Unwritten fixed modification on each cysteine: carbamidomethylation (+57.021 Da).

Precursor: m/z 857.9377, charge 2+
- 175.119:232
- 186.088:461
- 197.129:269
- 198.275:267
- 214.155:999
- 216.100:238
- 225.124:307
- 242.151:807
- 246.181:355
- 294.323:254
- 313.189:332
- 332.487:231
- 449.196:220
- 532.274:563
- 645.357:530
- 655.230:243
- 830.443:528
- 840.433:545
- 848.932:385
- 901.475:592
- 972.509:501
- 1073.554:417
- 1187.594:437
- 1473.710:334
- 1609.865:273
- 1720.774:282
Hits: {"QLANTNTAAGQIGNDVK": "98%"}
Molecular formula: C70H119N23O27; Theoretical neutral mass: 1713.8646 Da; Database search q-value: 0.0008; Measured neutral mass: 1713.861 Da
Fragment assignments:
internal-AN 186.088
a2 214.155
internal-NT 216.100
b2-NH3 225.124
b2 242.151
y2 246.181
b3 313.189
y5 532.274
y6 645.357
y8 830.443
precursor-H2O++ 848.932
y9 901.475
y10 972.509
y11 1073.554
y12 1187.594
y15 1473.710

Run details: The proteins had been digested by trypsin. Mass spectrometer: Q Exactive HF. Fragmentation method: HCD.